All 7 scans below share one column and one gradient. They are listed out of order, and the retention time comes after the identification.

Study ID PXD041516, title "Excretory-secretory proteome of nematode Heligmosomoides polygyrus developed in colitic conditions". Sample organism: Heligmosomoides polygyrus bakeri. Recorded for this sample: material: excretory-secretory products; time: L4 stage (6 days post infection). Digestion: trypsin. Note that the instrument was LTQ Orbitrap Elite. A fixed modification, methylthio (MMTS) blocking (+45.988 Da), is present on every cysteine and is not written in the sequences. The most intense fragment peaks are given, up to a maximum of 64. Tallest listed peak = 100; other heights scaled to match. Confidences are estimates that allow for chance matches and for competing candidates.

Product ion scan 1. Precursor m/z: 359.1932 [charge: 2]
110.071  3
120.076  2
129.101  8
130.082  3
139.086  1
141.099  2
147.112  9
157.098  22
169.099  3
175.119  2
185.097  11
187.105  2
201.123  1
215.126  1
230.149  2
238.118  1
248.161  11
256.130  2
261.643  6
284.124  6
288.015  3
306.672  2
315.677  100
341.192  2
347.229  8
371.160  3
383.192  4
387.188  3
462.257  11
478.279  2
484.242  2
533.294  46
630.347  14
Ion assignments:
- 129.101: y1-H2O
- 147.112: y1
- 157.098: a2
- 169.099: PA internal
- 201.123: VT internal
- 230.149: y2-H2O
- 238.118: b3-H2O
- 248.161: y2
- 256.130: b3
- 284.124: PAD internal
- 306.672: y6-H2O++
- 315.677: y6++
- 347.229: y3
- 371.160: b4
- 383.192: PADV internal
- 387.188: ADVT internal
- 462.257: y4
- 484.242: PADVT internal
- 533.294: y5
- 630.347: y6
Top candidate: SPADVTK 99%
Elution time: 37.0 minutes

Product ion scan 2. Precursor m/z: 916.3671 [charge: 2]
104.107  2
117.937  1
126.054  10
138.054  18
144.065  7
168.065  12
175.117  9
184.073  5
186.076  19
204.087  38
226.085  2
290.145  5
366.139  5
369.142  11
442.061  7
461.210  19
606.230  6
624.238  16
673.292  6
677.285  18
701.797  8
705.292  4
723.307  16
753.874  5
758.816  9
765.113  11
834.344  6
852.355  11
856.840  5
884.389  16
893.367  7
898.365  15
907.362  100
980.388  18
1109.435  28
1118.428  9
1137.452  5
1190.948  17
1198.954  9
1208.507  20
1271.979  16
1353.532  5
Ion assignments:
- 175.117: y1
- 290.145: y2
- 461.210: y4
- 606.230: b6-H2O
- 624.238: b6
- 673.292: y12++
- 677.285: y6
- 701.797: y13++
- 705.292: b7-H2O
- 723.307: b7
- 758.816: y14++
- 834.344: b8-H2O
- 852.355: b8
- 893.367: y8
- 907.362: parent-H2O++
- 980.388: y9
- 1109.435: y10
- 1137.452: b11-H2O
- 1208.507: y11
- 1353.532: b13-H2O
Top candidate: EGENGHVESTDTN(+0.98)GNDR 98%
Elution time: 26.2 minutes

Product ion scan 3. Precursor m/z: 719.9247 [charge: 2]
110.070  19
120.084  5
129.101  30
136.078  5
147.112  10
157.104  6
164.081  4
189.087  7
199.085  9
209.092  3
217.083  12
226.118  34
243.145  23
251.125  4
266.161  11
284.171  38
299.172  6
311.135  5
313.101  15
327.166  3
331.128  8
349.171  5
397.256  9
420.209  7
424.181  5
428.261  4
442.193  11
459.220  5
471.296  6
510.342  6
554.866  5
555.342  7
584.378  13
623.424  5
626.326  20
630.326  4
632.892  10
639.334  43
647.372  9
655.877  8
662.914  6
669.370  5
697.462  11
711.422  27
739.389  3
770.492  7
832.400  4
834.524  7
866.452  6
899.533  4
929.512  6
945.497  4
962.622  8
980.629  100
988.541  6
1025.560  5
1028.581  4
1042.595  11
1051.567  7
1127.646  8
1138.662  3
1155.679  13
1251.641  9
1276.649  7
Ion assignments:
- 110.070: immonium H
- 129.101: y1-H2O
- 147.112: y1
- 189.087: a2
- 217.083: b2
- 243.145: NK internal
- 266.161: y2-H2O
- 284.171: y2
- 331.128: b3
- 397.256: y3
- 442.193: b4-NH3
- 459.220: b4
- 471.296: PIFL internal
- 510.342: y4
- 554.866: y9++
- 584.378: PIFLL internal
- 623.424: y5
- 697.462: PIFLLI internal
- 711.422: parent-NH3++
- 770.492: y6
- 929.512: b8
- 980.629: y8
- 1025.560: b9-NH3
- 1042.595: b9
- 1138.662: b10-NH3
- 1155.679: b10
Top candidate: DTNKPIFLLIHK 99%
Elution time: 100.2 minutes

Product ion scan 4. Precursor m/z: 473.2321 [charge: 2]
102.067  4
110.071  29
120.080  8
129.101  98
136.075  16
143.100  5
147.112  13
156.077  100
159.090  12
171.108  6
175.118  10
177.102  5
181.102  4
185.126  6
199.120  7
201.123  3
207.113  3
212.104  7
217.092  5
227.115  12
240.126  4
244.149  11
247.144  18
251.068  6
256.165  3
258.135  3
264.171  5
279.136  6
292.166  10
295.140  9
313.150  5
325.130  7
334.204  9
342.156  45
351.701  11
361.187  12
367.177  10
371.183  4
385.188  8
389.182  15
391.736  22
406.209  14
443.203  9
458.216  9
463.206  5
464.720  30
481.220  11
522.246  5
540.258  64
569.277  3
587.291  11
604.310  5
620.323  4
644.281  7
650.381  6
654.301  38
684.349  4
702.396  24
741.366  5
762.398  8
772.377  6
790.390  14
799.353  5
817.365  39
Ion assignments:
- 110.071: immonium H
- 136.075: immonium Y
- 156.077: y1
- 159.090: immonium W
- 212.104: NP internal
- 264.171: a2
- 292.166: b2
- 295.140: NPT-H2O internal
- 313.150: NPT internal
- 342.156: y2
- 367.177: PTW-H2O internal
- 385.188: PTW internal
- 389.182: b3-NH3
- 406.209: b3
- 443.203: y3
- 464.720: parent-NH3++
- 522.246: y4-H2O
- 540.258: y4
- 604.310: b5
- 654.301: y5
- 762.398: a6
- 772.377: b6-H2O
- 790.390: b6
- 799.353: y6-H2O
- 817.365: y6
Top candidate: KYNPTWH 99%
Elution time: 37.5 minutes

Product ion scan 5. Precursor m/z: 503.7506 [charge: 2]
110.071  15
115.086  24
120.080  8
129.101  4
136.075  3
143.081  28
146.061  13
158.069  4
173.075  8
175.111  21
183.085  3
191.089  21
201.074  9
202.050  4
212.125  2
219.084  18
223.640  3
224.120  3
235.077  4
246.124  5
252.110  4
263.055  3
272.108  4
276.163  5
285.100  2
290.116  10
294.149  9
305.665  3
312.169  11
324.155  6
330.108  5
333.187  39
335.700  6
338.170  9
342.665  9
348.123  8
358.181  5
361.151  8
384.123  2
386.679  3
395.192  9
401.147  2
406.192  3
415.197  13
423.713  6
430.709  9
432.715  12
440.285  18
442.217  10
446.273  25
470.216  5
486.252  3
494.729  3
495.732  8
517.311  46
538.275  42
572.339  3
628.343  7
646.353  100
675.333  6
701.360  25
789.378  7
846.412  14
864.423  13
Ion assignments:
- 115.086: a2
- 143.081: b2
- 223.640: y4++
- 290.116: AW(+31.99) internal
- 333.187: y3
- 361.151: b3
- 423.713: y7-H2O++
- 432.715: y7++
- 446.273: y4
- 517.311: y5
- 628.343: y6-H2O
- 646.353: y6
- 846.412: y7-H2O
- 864.423: y7
Top candidate: AAW(+31.99)EALGTR 90%
Elution time: 45.3 minutes

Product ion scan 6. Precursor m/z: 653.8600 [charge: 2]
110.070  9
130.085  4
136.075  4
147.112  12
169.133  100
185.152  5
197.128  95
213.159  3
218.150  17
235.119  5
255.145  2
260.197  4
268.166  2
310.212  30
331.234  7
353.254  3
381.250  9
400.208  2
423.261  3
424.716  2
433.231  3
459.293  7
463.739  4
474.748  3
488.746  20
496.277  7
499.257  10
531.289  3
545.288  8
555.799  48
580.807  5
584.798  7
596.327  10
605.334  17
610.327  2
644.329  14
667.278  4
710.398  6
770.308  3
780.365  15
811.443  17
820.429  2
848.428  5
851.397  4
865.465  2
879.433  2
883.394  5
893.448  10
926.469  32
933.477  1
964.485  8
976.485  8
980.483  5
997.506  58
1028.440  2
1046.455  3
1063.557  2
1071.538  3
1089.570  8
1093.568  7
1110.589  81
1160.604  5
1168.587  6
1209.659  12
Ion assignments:
- 110.070: immonium H
- 130.085: y1-NH3
- 147.112: y1
- 169.133: a2
- 197.128: b2
- 213.159: VL internal
- 218.150: y2
- 310.212: b3
- 331.234: y3
- 353.254: a4
- 381.250: b4
- 424.716: b8++
- 459.293: y4
- 463.739: y8++
- 488.746: b9++
- 496.277: b5
- 499.257: y9++
- 545.288: b10++
- 555.799: y10++
- 580.807: b11++
- 596.327: y11-H2O++
- 605.334: y11++
- 710.398: y6
- 811.443: y7
- 820.429: a8
- 848.428: b8
- 926.469: y8
- 976.485: b9
- 980.483: y9-NH3
- 997.506: y9
- 1089.570: b10
- 1093.568: y10-NH3
- 1110.589: y10
- 1160.604: b11
- 1209.659: y11
Top candidate: PVLADTNHQIAK 99%
Elution time: 61.4 minutes

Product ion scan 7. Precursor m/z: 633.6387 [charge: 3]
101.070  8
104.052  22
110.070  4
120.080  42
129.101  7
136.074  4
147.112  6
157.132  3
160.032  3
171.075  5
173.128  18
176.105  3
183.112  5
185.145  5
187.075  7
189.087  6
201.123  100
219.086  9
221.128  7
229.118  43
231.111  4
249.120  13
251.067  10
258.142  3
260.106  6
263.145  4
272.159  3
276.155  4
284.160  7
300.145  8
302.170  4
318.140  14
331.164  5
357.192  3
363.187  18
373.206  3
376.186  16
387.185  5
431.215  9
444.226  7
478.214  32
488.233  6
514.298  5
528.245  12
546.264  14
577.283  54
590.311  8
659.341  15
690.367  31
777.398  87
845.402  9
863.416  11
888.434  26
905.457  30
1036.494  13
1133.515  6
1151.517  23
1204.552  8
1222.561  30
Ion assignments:
- 101.070: immonium Q
- 104.052: immonium M
- 120.080: immonium F
- 129.101: y1-H2O
- 147.112: y1
- 171.075: TS-H2O internal
- 189.087: TS internal
- 201.123: a2
- 229.118: b2
- 258.142: y2-H2O
- 260.106: MQ internal
- 272.159: SIA internal
- 276.155: y2
- 284.160: TSI-H2O internal
- 302.170: TSI internal
- 363.187: y3
- 373.206: TSIA internal
- 376.186: b3
- 387.185: SIAD internal
- 444.226: y8-H2O++
- 478.214: y4
- 577.283: y5
- 659.341: b6-H2O
- 690.367: y6
- 777.398: y7
- 845.402: b8-H2O
- 863.416: b8
- 888.434: y8-NH3
- 905.457: y8
- 1036.494: y9
- 1133.515: y10-H2O
- 1151.517: y10
- 1204.552: y11-H2O
- 1222.561: y11
Top candidate: DLFTSIADMQSLVDSEK 99%
Elution time: 162.5 minutes